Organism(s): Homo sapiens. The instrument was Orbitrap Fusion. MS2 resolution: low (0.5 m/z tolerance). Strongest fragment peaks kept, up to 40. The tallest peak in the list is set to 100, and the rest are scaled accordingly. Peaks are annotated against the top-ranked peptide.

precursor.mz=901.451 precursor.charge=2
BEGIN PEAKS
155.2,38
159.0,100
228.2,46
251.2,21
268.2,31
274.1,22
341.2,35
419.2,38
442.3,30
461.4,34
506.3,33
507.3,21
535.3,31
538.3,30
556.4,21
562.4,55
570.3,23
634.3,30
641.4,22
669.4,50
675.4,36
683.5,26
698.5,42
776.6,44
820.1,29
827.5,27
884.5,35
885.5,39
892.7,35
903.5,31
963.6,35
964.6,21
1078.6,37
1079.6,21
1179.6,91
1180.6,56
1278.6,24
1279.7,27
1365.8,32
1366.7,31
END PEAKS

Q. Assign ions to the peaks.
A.
y1 +K(+8): 155.2
y2 +L: 268.2
y6: 570.3
y7 +A: 641.4
y8 +G: 698.5
y9 +E: 827.5
y10 +K(+8): 963.6
y11 +D: 1078.6
y12 +T: 1179.6
y13 +V: 1278.6
y14 +S: 1365.8
y14++: 683.5
y15++ +W: 776.6
y16++ +S: 820.1
b3-H2O: 419.2
b4-H2O: 506.3
b2 or y2-NH3: 251.2
precursor-H2O++: 892.7
W immonium: 159.0
y10 isotope: 964.6
y11 isotope: 1079.6
y12 isotope: 1180.6
y14 isotope: 1366.7

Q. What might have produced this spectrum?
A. YSWSVTDK(+8)EGAGSSALK(+8)
Match confidence: very high, 99%
Not ruled out: none in contention

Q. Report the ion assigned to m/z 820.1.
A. The peak at m/z 820.1 comes from y16++, that is, the last 16 residues (SWSVTDKEGAGSSALK), charge 2+.

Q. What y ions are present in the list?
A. y1, y2, y6, y7, y8, y9, y10, y11, y12, y13, y14, y15 and y16.